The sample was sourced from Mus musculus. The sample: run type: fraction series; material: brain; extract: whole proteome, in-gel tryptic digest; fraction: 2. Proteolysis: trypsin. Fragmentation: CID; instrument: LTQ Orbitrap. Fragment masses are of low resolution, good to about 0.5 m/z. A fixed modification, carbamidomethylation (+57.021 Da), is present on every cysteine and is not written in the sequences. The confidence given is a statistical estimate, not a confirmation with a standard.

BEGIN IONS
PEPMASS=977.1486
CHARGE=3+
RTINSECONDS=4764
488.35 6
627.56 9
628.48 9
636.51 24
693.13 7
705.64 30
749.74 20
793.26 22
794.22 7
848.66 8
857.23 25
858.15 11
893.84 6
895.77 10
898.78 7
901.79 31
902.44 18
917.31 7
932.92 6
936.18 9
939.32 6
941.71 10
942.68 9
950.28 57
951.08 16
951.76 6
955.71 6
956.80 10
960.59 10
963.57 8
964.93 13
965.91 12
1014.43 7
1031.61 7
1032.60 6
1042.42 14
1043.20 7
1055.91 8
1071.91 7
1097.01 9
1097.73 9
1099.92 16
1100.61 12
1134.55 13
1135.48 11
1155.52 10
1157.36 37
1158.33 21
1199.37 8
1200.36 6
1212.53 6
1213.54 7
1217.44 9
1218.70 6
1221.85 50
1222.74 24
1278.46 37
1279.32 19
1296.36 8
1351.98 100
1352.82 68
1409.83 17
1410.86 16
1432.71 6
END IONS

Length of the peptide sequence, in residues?
Peptide length = 26 residues.

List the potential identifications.
* NIFLEDDLAWQSLIHPDSSNSALSTR	99%

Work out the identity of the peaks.
488.35 is b4 | 636.51 is y12^2 | 693.13 is y13^2 | 749.74 is y14^2 | 793.26 is y15^2 | 857.23 is y16^2 | 898.78 is b15^2 | 901.79 is y24^3 | 939.32 is y25^3 | 950.28 is y17^2 | 960.59 is b8 | 1014.43 is b9-NH3 | 1031.61 is b9 | 1042.42 is y19^2 | 1099.92 is y20^2 | 1134.55 is y11 | 1135.48 is y11 13C | 1157.36 is y21^2 | 1212.53 is y22-H2O^2 | 1217.44 is b10 | 1218.70 is b22-H2O^2 | 1221.85 is y22^2 | 1278.46 is y23^2 | 1351.98 is y24^2 | 1432.71 is b12

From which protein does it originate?
1-phosphatidylinositol 3-phosphate 5-kinase (Pikfyve, Q9Z1T6), residues 263 to 288.